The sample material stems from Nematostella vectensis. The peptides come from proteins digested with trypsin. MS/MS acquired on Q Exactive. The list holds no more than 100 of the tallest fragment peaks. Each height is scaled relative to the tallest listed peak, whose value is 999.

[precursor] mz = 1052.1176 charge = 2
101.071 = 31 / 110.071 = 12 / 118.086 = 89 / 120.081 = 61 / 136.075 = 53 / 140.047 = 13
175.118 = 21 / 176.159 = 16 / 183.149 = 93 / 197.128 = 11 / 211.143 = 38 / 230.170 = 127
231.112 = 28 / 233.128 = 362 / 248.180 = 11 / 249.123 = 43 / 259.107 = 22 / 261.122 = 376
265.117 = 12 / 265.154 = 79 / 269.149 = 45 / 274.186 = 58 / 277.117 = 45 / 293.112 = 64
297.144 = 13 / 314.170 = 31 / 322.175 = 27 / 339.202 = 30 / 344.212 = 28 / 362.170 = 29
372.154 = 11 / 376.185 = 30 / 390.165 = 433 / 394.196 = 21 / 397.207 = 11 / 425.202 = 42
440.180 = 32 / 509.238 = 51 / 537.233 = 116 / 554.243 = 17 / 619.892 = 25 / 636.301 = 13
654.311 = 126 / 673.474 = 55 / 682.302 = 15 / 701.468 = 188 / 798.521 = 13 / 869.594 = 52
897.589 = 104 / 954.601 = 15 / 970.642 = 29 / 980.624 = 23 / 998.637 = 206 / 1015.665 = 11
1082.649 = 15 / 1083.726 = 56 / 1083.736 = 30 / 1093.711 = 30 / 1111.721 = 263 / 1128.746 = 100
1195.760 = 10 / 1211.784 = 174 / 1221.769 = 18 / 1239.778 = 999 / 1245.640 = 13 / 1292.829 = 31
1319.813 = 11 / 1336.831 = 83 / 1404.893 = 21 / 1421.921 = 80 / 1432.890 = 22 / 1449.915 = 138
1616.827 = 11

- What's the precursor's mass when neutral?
  It comes to 2102.221 Da, via (m/z − 1.00728) × 2.

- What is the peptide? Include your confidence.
  [TMT6plex]-NK[TMT6plex]PVTLQPIPYEFV (confident, 99%)

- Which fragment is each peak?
  101.071 imm Q
118.086 y1
120.081 imm F
136.075 imm Y
183.149 int(PI-CO)
197.128 int(PV)
211.143 int(PI)
230.170 intact tag
233.128 int(PY-CO)
249.123 int(EF-CO)
259.107 int(EF-H2O)
261.122 int(PY)
265.117 int(YE-CO)
265.154 y2
277.117 int(EF)
293.112 int(YE)
339.202 int(LQP)
344.212 b1
372.154 int(PYE-H2O)
376.185 y3-H2O
390.165 int(PYE)
394.196 y3
440.180 int(YEF)
537.233 int(PYEF)
636.301 y5-H2O
654.311 y5
673.474 a2
701.468 b2
798.521 b3
869.594 a4
897.589 b4
970.642 a5
980.624 b5-H2O
998.637 b5
1083.726 a6
1093.711 b6-H2O
1111.721 b6
1211.784 a7
1221.769 b7-H2O
1239.778 b7
1319.813 b8-NH3
1336.831 b8
1421.921 a9
1432.890 b9-NH3
1449.915 b9